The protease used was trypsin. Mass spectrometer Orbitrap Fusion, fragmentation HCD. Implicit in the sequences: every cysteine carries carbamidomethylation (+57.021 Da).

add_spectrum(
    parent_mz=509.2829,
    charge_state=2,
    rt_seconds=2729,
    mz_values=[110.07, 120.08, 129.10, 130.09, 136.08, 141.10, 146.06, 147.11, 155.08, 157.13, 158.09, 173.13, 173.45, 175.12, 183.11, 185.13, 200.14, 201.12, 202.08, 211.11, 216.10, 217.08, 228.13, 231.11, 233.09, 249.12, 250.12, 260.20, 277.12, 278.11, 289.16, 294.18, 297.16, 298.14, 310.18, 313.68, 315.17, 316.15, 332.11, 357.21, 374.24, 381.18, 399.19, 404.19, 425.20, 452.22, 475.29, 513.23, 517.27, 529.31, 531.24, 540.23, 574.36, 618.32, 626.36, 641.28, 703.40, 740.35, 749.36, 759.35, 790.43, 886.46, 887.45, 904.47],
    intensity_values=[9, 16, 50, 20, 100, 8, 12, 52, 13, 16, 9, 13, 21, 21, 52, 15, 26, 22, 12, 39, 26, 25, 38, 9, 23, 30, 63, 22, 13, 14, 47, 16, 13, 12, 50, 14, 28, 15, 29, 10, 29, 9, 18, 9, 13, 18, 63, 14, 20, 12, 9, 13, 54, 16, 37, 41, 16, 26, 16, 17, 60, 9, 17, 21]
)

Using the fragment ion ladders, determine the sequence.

A precursor at m/z 509.2829 with charge 2+ means a neutral mass of 1016.551 Da.

For the y series, read from the C-terminus and start from water plus a proton (19.018):
y1 147.11: +128.09 = K
y2 260.20: +113.09 = L/I
y3 374.24: +114.04 = N
y4 475.29: +101.05 = T
y5 574.36: +99.07 = V
y6 703.40: +129.04 = E
y7 790.43: +87.03 = S
y8 904.47: +114.04 = N
From the last y ion to the whole peptide (MH+): 113.09 = L/I

b ions: N-terminus first, starting mass one proton (1.007):
b2 228.13: +227.12 = a gap (could be A + R, or L/I + N, or Q + V, in either order)
b3 315.17: +87.04 = S

The matched peptide reads LNSEVTNIK and has a calculated mass of 1016.550 Da. The ladders do not distinguish L from I.

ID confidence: very high, 99%
Fragment annotation:
129.10 → y1-18
130.09 → y1-17
147.11 → y1
200.14 → a2
211.11 → b2-17
228.13 → b2
260.20 → y2
297.16 → b3-18
298.14 → b3-17
315.17 → b3
316.15 → SEV internal
357.21 → y3-17
374.24 → y3
475.29 → y4
574.36 → y5
703.40 → y6
790.43 → y7
886.46 → y8-18
887.45 → y8-17
904.47 → y8